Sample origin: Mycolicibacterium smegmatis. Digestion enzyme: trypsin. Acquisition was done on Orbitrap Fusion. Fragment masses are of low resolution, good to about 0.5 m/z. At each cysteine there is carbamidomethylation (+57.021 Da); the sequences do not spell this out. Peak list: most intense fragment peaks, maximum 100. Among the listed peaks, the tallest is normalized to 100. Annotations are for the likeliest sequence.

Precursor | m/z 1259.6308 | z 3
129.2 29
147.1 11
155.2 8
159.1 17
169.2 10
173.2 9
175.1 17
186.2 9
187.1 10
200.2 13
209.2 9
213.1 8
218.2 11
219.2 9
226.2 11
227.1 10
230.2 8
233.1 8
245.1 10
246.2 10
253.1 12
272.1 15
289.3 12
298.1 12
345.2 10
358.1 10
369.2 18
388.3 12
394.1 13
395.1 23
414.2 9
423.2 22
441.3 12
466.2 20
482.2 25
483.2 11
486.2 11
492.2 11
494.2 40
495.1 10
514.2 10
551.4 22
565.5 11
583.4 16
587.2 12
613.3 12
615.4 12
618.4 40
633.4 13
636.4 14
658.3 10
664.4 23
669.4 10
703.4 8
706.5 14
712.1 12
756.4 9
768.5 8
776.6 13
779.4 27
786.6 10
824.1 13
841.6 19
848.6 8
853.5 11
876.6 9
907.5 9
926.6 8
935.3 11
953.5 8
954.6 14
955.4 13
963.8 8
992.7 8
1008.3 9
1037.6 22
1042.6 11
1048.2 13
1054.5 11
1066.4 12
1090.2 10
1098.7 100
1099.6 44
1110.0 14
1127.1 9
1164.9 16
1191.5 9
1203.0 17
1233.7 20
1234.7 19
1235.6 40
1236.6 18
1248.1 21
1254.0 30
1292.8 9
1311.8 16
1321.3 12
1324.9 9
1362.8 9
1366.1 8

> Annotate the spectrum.
1098.7 = y11, 1099.6 = y11 iso1, 1235.6 = y12, 494.2 = b5, 618.4 = y12^2, 779.4 = b8, 482.2 = y4, 664.4 = b7, 423.2 = b4, 551.4 = b6, 1236.6 = y12 iso1, 159.1 = W immonium, 175.1 = y1, 583.4 = y5, 1311.8 = y26^2, 272.1 = y2, 954.6 = y9, 706.5 = b15^2, 1048.2 = y19^2, 935.3 = b19^2, 1054.5 = b10, 483.2 = y4 iso1, 495.1 = b5 iso1, 907.5 = b9

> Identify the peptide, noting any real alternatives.
1. AVDHAGIDQFTGAAGSALWFDANLLHGSGSNITPLPR: 99%